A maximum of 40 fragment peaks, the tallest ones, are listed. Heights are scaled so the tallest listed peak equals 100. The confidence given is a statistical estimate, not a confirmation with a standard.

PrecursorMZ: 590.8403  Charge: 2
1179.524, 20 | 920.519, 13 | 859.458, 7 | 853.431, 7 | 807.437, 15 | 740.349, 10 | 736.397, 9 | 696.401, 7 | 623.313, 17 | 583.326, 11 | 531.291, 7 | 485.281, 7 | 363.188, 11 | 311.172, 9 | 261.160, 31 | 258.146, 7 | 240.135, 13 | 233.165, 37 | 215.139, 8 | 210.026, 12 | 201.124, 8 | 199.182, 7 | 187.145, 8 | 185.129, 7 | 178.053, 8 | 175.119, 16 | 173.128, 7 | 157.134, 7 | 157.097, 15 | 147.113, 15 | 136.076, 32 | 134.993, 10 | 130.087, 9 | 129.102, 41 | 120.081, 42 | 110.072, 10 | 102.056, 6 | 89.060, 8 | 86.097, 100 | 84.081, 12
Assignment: LFLAISQNFK - 99%
Elemental formula: C57H89N13O14
Calculated monoisotopic mass: 1179.6652 Da
Mass error: +0.7 ppm
Share of listed intensity explained: 59%
Source protein: Protein transport protein DSL1 (DSL1, P53847)
Organism: Saccharomyces cerevisiae
Precursor neutral mass: 1179.666 Da
Ion assignments:
1179.524, 20 [n/a] | 920.519, 13 [y8] | 859.458, 7 [n/a] | 853.431, 7 [n/a] | 807.437, 15 [y7] | 740.349, 10 [n/a] | 736.397, 9 [y6] | 696.401, 7 [n/a] | 623.313, 17 [y5] | 583.326, 11 [n/a] | 531.291, 7 [n/a] | 485.281, 7 [n/a] | 363.188, 11 [n/a] | 311.172, 9 [n/a] | 261.160, 31 [b2] | 258.146, 7 [n/a] | 240.135, 13 [n/a] | 233.165, 37 [a2] | 215.139, 8 [n/a] | 210.026, 12 [n/a] | 201.124, 8 [int. IS] | 199.182, 7 [n/a] | 187.145, 8 [n/a] | 185.129, 7 [int. LA] | 178.053, 8 [n/a] | 175.119, 16 [n/a] | 173.128, 7 [int. IS-CO] | 157.134, 7 [int. LA-CO] | 157.097, 15 [n/a] | 147.113, 15 [y1] | 136.076, 32 [n/a] | 134.993, 10 [n/a] | 130.087, 9 [y1-NH3] | 129.102, 41 [y1-H2O] | 120.081, 42 [imm. F] | 110.072, 10 [n/a] | 102.056, 6 [n/a] | 89.060, 8 [n/a] | 86.097, 100 [imm. L/I] | 84.081, 12 [imm. K-NH3]

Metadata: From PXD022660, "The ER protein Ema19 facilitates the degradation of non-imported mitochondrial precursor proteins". The study's record names Chlamydomonas reinhardtii and Saccharomyces cerevisiae. Recorded for this sample: material: cell lysate; medium: full medium with 2% glucose; extract: GFP-Trap co-immunoprecipitation, on-bead tryptic digest. The peptides result from digestion with trypsin. Mass spectrometer: Q Exactive HF. The peak lists were processed by MaxQuant, which moves fragments of known charge to their 1+ m/z.